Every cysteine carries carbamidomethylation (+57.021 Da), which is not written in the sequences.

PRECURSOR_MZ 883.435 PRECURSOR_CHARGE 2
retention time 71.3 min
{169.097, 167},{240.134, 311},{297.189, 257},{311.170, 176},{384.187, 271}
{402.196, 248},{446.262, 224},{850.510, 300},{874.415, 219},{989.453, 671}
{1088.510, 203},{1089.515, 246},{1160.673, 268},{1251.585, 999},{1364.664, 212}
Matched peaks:
y4	446.262
y8	874.415
y9 +D	989.453
y10 +V	1088.510
y11 +Y	1251.585
y12 +I	1364.664
b4	402.196
b2-18	169.097
b4-18	384.187
y10 M+1	1089.515
What it could be:
- VSQSIYVDANQDALDK (90%)
Backbone bonds with an ion: 6 of 15 | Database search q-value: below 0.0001 | Protein: FAD-binding PCMH-type domain-containing protein (CHLRE_11g476600v5, A0A2K3D8D7) | Organism: Chlamydomonas reinhardtii | Observed mass: 1764.855 Da | Order not shown by the fragments: V1-S4, A9-D12, A13-K16

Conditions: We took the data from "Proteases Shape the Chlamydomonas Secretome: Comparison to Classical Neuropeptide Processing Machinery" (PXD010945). This sample is of Chlamydomonas reinhardtii origin. Soluble mating secretome separated by SDS-PAGE, gel slices in-gel digested with trypsin; nanoUPLC C18 reversed-phase, 3-35% acetonitrile gradient, Orbitrap Fusion DDA; Mascot search. Experimental condition: material: soluble secretome of mating gametes; extract: SDS-PAGE gel slice, tryptic digest. For digestion, trypsin was used. Analysis was carried out on Orbitrap Fusion.